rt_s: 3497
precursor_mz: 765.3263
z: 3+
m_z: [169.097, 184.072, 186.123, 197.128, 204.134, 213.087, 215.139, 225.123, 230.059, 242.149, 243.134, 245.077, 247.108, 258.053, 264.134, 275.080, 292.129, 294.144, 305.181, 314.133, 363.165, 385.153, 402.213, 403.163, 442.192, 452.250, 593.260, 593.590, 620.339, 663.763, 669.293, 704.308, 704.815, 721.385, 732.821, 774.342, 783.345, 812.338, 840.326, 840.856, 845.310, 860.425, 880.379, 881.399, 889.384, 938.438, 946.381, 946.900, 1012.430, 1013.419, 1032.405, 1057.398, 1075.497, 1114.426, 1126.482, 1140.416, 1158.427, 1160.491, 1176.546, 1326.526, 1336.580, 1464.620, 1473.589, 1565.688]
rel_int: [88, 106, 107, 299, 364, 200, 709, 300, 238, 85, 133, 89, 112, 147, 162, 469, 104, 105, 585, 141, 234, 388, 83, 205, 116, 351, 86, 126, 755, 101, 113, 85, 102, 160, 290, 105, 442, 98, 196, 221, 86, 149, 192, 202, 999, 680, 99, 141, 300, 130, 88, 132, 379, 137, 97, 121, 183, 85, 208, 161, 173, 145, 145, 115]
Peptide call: ELC(cam)NPDTGAC(cam)THGC(cam)TPAFTGK (prob. 99%)
PTMs: carbamidomethylation on C3, carbamidomethylation on C10 and carbamidomethylation on C14; Mass error: +0.4 ppm; Organism: Mytilus edulis; Precursor neutral mass: 2292.957 Da; Residues whose order the peaks leave open: E1-L2, G13-C14, P16-A17, G20-K21
Peaks accounted for:
PA internal	169.097
y2-H2O	186.123
y2	204.134
PD internal	213.087
a2	215.139
b2-H2O	225.123
b2	243.134
C(cam)N internal	275.080
y3	305.181
PDT internal	314.133
b3-H2O	385.153
b3	403.163
PDTGA internal	442.192
y4	452.250
y6	620.339
y13 2+	704.308
y13 2+ isotope	704.815
y7	721.385
y14 2+	732.821
y15-H2O 2+	774.342
y15 2+	783.345
y16 2+	840.856
y17-H2O 2+	880.379
y17 2+	889.384
y9	938.438
y10	1075.497
y11	1176.546
y12	1336.580
y15	1565.688

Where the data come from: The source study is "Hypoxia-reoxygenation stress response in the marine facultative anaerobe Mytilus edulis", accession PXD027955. The specimen is from Mytilus edulis. enzyme=trypsin. For these measurements the instrument was Q Exactive.